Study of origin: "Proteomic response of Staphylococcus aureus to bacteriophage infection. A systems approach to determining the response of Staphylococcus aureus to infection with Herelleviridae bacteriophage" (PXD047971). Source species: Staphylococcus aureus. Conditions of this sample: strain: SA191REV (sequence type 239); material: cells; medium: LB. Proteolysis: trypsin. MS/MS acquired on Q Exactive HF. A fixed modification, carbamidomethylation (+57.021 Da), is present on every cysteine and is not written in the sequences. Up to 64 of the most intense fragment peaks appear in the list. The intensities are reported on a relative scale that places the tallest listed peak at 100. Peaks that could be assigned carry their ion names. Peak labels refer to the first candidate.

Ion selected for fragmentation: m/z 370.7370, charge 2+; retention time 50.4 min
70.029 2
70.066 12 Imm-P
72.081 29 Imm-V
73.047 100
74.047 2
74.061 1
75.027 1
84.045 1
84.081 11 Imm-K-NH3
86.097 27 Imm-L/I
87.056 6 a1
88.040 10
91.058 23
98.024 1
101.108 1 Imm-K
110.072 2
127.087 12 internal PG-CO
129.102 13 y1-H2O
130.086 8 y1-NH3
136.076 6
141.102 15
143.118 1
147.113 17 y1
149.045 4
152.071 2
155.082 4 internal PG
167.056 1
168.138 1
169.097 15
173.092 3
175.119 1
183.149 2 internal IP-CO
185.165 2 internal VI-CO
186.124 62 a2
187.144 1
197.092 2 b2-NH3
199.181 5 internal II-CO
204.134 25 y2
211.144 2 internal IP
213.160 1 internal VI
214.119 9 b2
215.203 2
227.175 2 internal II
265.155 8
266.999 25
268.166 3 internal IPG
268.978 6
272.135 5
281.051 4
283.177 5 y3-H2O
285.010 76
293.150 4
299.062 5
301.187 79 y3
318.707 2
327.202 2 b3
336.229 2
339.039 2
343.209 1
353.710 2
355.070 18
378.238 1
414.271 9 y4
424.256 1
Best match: NVIIPGK
Conf.: 98%
Mods: none | Calculated monoisotopic mass: 739.4592 Da | Error: +0.3 ppm | Residues whose order the peaks leave open: N1-V2